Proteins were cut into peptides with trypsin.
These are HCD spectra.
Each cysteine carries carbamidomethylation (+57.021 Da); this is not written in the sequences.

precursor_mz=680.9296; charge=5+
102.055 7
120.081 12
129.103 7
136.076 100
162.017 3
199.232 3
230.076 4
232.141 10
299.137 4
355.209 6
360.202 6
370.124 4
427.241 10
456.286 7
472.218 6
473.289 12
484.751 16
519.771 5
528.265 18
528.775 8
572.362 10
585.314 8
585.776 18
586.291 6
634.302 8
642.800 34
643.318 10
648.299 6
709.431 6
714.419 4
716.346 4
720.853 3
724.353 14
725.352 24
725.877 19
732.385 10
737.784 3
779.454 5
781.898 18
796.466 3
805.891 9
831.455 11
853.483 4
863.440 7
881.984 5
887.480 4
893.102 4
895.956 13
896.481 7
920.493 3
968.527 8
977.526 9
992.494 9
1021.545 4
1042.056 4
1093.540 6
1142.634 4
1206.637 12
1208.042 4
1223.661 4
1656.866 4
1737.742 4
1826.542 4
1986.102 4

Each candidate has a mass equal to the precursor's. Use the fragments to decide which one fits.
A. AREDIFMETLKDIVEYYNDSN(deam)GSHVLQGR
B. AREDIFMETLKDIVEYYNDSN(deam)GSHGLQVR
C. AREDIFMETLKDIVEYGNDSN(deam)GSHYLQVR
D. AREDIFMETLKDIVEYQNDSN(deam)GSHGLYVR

AREDIFMETLKDIVEYYNDSN(deam)GSHVLQGR, choice A.

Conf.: 98%
Explained peaks: 232.141 -> y2+, 360.202 -> y3+, 473.289 -> y4+, 572.362 -> y5+, 355.209 -> y6++, 427.241 -> y8++, 484.751 -> y9++, 528.265 -> y10++, 585.776 -> y11++, 642.800 -> y12++, 472.218 -> b4+, 725.352 -> b12++, 781.898 -> b13++, 895.956 -> b15++, 716.346 -> b12-H2O++, 1208.042 -> b20-H2O++, 230.076 -> internal ND, 456.286 -> internal KDIV, 102.055 -> imm. E, 120.081 -> imm. F, 136.076 -> imm. Y